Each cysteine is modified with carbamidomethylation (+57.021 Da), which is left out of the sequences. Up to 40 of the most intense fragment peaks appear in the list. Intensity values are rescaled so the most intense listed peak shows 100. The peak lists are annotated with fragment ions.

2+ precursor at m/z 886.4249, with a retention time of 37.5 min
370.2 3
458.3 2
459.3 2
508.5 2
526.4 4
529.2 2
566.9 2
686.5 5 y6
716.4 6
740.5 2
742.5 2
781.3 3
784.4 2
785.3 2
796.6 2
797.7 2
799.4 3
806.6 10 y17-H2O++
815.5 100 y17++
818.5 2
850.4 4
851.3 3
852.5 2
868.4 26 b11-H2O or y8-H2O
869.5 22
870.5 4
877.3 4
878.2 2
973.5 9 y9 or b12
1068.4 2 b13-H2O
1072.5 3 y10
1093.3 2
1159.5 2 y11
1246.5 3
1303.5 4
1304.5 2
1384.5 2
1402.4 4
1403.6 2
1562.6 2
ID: AAPGTAGSSVSSICGVCGK[Label:13C(6)] [firm]
Chemical formula: C64[13C]6H120N22O27S2
Bond coverage: 4 of 18

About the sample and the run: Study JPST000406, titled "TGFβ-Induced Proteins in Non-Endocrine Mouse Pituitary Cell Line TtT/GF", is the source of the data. Sampled organism(s): Mus musculus. Conditions of this sample: strain: TtT/GF; material: cultured cells; silac mix: vehicle (light) and SB431542 TGFβ receptor I inhibitor (heavy); fraction: fraction 23. The peptides result from digestion with trypsin. Analysis was carried out on LTQ Orbitrap. Fragment tolerance: 0.5 m/z.